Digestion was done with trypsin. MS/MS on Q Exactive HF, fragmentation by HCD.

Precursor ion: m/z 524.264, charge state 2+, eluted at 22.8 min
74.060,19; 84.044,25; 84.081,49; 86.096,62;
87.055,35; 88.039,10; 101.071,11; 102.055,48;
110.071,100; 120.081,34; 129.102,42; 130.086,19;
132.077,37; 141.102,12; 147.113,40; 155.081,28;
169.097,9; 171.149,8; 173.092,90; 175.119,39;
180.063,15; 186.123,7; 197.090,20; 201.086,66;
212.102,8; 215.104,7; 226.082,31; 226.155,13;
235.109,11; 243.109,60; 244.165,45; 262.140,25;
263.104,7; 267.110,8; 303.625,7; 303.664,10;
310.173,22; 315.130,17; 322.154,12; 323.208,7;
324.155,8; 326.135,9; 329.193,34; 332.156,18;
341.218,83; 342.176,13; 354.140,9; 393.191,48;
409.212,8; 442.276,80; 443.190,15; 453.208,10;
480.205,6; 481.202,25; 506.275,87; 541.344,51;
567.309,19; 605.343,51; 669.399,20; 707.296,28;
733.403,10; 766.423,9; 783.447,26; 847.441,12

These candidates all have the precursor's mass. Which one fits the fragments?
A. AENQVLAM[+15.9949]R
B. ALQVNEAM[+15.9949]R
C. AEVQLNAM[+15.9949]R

Candidate A.

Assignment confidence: high
Fragment assignments: imm. E-H2O = 84.044, imm. L/I = 86.096, imm. N = 87.055, imm. Q = 101.071, imm. E = 102.055, a2 = 173.092, y1 = 175.119, b2 = 201.086, b3 = 315.130, y2 = 322.154, y3-CH4SO = 329.193, int QVL = 341.218, int NQV = 342.176, y3 = 393.191, y4-CH4SO = 442.276, b4 = 443.190, y4 = 506.275, y5-CH4SO = 541.344, y5 = 605.343, y6-CH4SO = 669.399, y6 = 733.403, y7-CH4SO = 783.447, y7 = 847.441